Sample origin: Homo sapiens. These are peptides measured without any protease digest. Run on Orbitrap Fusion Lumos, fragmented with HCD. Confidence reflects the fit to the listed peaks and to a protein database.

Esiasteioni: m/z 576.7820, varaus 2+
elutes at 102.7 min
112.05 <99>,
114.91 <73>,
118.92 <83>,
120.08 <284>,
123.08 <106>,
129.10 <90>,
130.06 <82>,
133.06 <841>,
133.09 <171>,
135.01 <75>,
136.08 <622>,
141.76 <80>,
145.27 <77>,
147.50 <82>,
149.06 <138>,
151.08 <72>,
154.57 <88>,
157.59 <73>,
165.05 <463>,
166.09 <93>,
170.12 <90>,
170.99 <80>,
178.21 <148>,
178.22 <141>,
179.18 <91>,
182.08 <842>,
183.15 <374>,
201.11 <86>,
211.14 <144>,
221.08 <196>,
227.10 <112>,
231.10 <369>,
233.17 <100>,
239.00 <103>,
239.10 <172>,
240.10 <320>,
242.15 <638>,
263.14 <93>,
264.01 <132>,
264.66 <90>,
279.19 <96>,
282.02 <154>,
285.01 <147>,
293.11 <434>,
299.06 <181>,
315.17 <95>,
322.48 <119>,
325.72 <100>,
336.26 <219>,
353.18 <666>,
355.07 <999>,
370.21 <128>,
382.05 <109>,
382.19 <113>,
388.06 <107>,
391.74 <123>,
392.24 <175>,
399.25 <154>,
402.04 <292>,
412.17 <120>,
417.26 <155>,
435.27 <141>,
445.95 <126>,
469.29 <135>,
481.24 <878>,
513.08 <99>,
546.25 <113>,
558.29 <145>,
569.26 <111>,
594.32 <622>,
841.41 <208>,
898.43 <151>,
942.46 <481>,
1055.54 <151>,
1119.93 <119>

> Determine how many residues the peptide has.
Peptide length = 9 residues.

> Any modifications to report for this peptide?
Yes, cyclisation to pyroglutamate on the N-terminus.

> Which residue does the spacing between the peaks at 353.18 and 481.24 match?
Between the peaks lies a gap of 128.06, matching glutamine (Q), for which the residue mass is 128.06.

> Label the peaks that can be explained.
y1 +Y = 182.08; y3 +TE = 412.17; b2 +[-17.0265]-QQ = 240.10; b3 +L = 353.18; b4 +Q = 481.24; b5 +L = 594.32; y2-H2O = 293.11; int. QLQ = 370.21; imm. F = 120.08; imm. Y = 136.08

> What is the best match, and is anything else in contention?
[-17.0265]-QQLQLFTEY (99%)

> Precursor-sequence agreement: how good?
Taking 576.7822 as the calculated m/z, the error equals -0.4 ppm.

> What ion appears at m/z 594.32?
m/z 594.32 is assigned as b5, that is, the first 5 residues (QQLQL), charge 1+.

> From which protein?
Atlastin-3 (ATL3, Q6DD88), residues 184 to 192.